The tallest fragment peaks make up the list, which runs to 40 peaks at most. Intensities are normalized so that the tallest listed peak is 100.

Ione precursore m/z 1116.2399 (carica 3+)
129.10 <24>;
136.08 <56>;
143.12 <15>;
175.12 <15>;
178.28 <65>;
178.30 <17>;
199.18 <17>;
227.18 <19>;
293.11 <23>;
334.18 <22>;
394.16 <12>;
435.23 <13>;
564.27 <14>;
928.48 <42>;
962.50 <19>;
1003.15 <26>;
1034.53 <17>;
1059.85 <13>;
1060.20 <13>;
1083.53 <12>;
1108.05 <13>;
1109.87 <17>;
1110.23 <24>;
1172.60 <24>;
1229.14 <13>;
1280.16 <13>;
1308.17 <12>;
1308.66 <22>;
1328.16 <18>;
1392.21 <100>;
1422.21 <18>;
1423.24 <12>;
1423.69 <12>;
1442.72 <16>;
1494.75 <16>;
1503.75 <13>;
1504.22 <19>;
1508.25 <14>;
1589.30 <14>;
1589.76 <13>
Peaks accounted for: y24^2+ = 1392.21 | immonium Y = 136.08 | y1-H2O = 129.10 | y19^2+ = 1172.60 | precursor-H2O^3+ = 1110.23 | b3 = 334.18 | y8 = 1034.53 | y25^2+ = 1442.72 | y12 = 1494.75 | a2 = 143.12 | b5 = 564.27 | y20^2+ = 1229.14 | b20^2+ = 1083.53 | YET internal = 394.16 | y22^2+ = 1308.17
Sequence: GIYETPAGTILYHAHLDIEAFTMDREVRK
Probability: 0.90
Elemental formula: C150H232N40O45S
Theoretical neutral mass: 3345.6816 Da
Precursor error: +4.9 ppm
Share of listed intensity explained: 44%
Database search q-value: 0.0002
Protein: Argininosuccinate synthase (Ass1, P16460)
Location: 280-308
Organism: Mus musculus
Precursor neutral mass: 3345.698 Da

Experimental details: Taxon: Mus musculus. The study asks how the NMD endonuclease SMG6 acts in male germ cells and whether it links to the chromatoid body and the piRNA pathway. Testis lysates from adult mice were immunoprecipitated with anti-SMG6, anti-SMG7 or rabbit IgG control, and the bound proteins were identified by mass spectrometry. Experimental condition: material: chromatoid body from testis; genotype: Smg6 germ-cell conditional knockout (Ngn3-Cre); extract: DDX4 immunoprecipitation (chromatoid body isolation). The peptides come from proteins digested with trypsin. Acquired on LTQ Orbitrap Elite with HCD.